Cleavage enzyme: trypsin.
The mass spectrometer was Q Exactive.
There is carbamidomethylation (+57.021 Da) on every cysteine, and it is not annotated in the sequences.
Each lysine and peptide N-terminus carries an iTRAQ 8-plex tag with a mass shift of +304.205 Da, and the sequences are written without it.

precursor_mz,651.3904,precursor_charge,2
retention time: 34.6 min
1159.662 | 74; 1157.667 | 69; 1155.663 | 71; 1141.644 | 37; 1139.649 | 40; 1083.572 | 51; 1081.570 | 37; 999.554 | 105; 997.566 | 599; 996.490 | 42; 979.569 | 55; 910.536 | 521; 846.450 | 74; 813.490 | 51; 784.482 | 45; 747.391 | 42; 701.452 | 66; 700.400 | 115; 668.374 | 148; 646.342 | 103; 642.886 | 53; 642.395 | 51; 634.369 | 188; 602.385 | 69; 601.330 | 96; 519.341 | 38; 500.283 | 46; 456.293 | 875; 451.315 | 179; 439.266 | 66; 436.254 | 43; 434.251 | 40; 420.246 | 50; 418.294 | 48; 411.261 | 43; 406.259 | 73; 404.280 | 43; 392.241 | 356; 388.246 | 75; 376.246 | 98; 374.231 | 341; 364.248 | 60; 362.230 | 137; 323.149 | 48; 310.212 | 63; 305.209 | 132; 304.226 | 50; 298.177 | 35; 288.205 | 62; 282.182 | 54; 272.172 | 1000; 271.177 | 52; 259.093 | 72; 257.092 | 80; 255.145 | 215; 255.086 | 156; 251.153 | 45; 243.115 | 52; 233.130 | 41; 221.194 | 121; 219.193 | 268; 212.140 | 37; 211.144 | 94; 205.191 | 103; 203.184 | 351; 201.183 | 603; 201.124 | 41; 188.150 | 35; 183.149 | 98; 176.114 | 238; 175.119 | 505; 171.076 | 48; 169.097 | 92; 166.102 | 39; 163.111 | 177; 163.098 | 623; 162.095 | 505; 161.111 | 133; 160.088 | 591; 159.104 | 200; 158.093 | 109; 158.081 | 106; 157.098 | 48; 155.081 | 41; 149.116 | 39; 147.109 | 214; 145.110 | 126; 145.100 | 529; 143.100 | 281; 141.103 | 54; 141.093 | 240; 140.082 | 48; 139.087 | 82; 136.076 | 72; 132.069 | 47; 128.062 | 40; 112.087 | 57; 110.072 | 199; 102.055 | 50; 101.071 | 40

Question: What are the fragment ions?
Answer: y2 272.172; y8 910.536; y1 175.119; b1 392.241; y2-NH3 255.145; y6 700.400; y1-NH3 158.093; y5 601.330; b3 602.385; b4 701.452; int PIV 310.212; a1 364.248; immonium R-NH3 112.087; y7 813.490; immonium E 102.055; y4 500.283; b5-H2O 784.482; int PIVT 411.261

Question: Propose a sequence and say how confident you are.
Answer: SPIVTVEPR (high, 99%)

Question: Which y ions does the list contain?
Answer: y1, y2, y4, y5, y6, y7 and y8.

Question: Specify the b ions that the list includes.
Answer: b1, b3 and b4.

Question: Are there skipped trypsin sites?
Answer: No site was missed.

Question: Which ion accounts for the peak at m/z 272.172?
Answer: The identity of the m/z 272.172 peak is y2: the last 2 residues (PR), charge 1+.